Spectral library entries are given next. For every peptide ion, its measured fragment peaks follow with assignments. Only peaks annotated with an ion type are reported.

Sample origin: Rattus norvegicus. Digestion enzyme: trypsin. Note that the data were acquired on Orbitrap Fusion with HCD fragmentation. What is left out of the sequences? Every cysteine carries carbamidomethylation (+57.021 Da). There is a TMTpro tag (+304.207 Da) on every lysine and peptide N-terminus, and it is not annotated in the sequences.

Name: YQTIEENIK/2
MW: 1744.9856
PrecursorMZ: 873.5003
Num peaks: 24
305.214 45 whole tag
440.283 48 a1
451.320 100 y1
468.278 76 b1
564.404 29 y2
568.341 10 a2
596.336 51 b2
669.389 9 a3
678.447 26 y3
679.373 19 b3-H2O
697.384 55 b3
782.474 11 a4
789.478 7 y4-H2O
792.458 13 b4-H2O
807.490 21 y4
810.468 30 b4
918.522 5 y5-H2O
936.533 18 y5
939.511 28 b5
1049.616 7 y6
1068.553 24 b6
1150.661 6 y7
1182.596 28 b7
1295.680 12 b8
ID confidence: 0.99

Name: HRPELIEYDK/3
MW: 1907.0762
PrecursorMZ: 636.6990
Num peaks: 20
136.076 8 imm Y
227.103 12 int PE
305.214 28 whole tag
340.186 11 int PEL
404.225 14 b4-NH3++
412.738 10 b4++
414.278 6 a1
442.273 15 b1
451.319 100 y1
460.767 9 b5-NH3++
566.346 14 y2
581.348 18 b2-NH3
590.343 9 b7++
598.373 7 b2
729.411 8 y3
824.470 9 b4
858.454 9 y4
1151.687 7 a7
1179.679 13 b7
1457.770 12 b9
ID confidence: 0.99

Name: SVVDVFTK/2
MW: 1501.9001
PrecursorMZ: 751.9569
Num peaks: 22
120.081 8 imm F
305.214 27 whole tag
364.251 8 a1
392.246 50 b1
451.320 47 y1
463.320 14 a2
473.305 10 b2-H2O
491.315 36 b2
552.368 34 y2
562.388 6 a3
590.383 20 b3
699.436 31 y3
705.410 100 b4
776.483 6 a5
798.504 24 y4
804.479 30 b5
913.532 11 y5
923.552 4 a6
951.546 20 b6
1012.601 5 y6
1034.585 5 b7-H2O
1052.592 4 b7
ID confidence: 0.99

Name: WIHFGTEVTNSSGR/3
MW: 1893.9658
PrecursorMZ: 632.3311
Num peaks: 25
120.081 25 imm F
158.092 9 y1-NH3
159.092 8 imm W
175.119 11 y1
257.140 7 int HF-CO
285.135 8 int HF
305.214 16 whole tag
371.222 18 b3++
406.204 7 y4
463.299 27 a1
491.294 100 b1
503.221 6 y5-NH3
514.786 6 b6-H2O++
520.247 8 y5
576.383 17 a2
604.378 95 b2
621.295 23 y6
713.441 5 a3
720.364 21 y7
741.437 9 b3
849.406 13 y8
950.454 8 y9
989.464 7 y10-H2O
1007.475 33 y10
1154.543 22 y11
ID confidence: 0.99

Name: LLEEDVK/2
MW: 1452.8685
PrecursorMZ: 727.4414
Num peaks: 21
243.134 4 int LE
305.214 48 whole tag
390.303 46 a1
418.298 100 b1
451.320 69 y1
487.204 5 int LEED
503.388 6 a2
531.382 36 b2
550.388 57 y2
632.431 3 a3
660.425 34 b3
665.416 16 y3
761.475 4 a4
776.450 5 y4-H2O
789.467 18 b4
794.458 14 y4
904.495 70 b5
923.502 14 y5
975.571 3 a6
1003.562 13 b6
1036.584 14 y6
ID confidence: 0.99